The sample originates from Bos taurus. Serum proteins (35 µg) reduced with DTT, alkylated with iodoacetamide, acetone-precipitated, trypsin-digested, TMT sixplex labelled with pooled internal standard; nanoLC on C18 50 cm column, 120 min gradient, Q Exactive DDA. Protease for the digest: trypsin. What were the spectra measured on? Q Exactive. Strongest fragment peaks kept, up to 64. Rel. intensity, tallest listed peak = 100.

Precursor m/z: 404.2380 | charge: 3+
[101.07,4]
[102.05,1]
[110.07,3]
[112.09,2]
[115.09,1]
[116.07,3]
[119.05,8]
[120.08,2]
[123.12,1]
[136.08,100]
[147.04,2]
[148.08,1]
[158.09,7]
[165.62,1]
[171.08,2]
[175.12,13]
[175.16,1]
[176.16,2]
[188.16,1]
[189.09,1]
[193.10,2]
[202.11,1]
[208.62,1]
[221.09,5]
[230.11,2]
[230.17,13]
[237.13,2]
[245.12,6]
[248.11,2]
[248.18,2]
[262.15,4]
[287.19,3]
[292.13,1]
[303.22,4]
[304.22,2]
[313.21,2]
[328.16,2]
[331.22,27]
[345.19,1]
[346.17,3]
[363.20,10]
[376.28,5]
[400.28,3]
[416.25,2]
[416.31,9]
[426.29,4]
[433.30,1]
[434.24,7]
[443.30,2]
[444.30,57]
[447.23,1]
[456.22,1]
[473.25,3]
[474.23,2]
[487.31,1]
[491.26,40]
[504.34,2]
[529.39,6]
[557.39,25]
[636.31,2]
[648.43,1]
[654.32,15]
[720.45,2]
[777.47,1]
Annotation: 112.09 is imm. R-17, 136.08 is imm. Y, 158.09 is y1-17, 171.08 is internal-TS-18, 175.12 is y1, 189.09 is internal-TS, 193.10 is internal-YG-28, 208.62 is y4-18^2, 221.09 is internal-YG, 230.11 is internal-GAT, 230.17 is cleaved tag, 237.13 is y5-18^2, 245.12 is y2-17, 262.15 is y2, 292.13 is internal-YGA, 303.22 is a1, 331.22 is b1, 345.19 is y3-18, 346.17 is y3-17, 363.20 is y3, 416.31 is a2, 426.29 is b2-18, 434.24 is y4, 444.30 is b2, 473.25 is y5-18, 474.23 is y5-17, 491.26 is y5, 529.39 is a3, 557.39 is b3, 636.31 is y6-18, 654.32 is y6, 720.45 is b4, 777.47 is b5
Possible identities:
* (tmt)-TLIYGATSR	0.99
Modifications: a TMT 6/10/11-plex tag on the N-terminus | Molecular formula: C51[13C]4H92N13[15N]O16 | Mass error: +0.1 ppm | Bonds covered: 8 of 8 | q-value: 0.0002 | Residues whose order the peaks leave open: none